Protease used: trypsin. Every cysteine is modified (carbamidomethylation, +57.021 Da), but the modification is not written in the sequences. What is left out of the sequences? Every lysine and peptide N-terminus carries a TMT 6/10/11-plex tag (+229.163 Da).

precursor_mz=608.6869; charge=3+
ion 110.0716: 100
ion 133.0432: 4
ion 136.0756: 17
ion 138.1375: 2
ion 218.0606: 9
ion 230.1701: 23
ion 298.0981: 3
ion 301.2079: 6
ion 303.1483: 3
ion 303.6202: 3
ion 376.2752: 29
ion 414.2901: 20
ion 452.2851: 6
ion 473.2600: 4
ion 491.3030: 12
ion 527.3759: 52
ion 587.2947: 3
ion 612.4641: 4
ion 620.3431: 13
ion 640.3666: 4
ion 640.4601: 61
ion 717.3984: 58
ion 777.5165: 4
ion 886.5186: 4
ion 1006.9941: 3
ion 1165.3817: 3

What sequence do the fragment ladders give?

A neutral mass of 1823.039 Da follows from the precursor at m/z 608.6869 with charge 3+.

The y series is read from the C-terminus and starts from water plus a proton (19.018):
y1 376.2752: +357.2574 = K(+229.16)
y2 491.3030: +115.0278 = D
y3 620.3431: +129.0401 = E
y4 717.3984: +97.0553 = P
Gap from the last y ion to MH+: 1106.65 = an unresolved gap

b ladder, starting at 1.007 for a proton, read from the N-terminus:
b1 301.2079: +300.2006 = A with the terminal +229.16
b2 414.2901: +113.0822 = L/I
b3 527.3759: +113.0858 = L/I
b4 640.4601: +113.0842 = L/I
b5 777.5165: +137.0564 = H

Joining the ladders at b 777.5165 and y 717.3984: 330.14 = an unresolved gap

From these steps alone: ALLLH[gap 330.14]PEDK. L = Leu or Ile.

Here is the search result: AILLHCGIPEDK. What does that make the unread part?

- C[+57.0215]GI: calculated 330.136, observed 330.14
Its calculated mass is 1823.038 Da, and the precursor gives 1823.039.

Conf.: secure, 99%
Labelled peaks:
y1+ +K: 376.28
y2+ +D: 491.30
y3+ +E: 620.34
y4+ +P: 717.40
b1+ +A: 301.21
b2+ +I: 414.29
b3+ +L: 527.38
b4+ +L: 640.46
b5+ +H: 777.52
a4+: 612.46
int. CG: 218.06
int. HC: 298.10
Imm-H: 110.07
Imm-C(cam): 133.04
cleaved tag: 230.17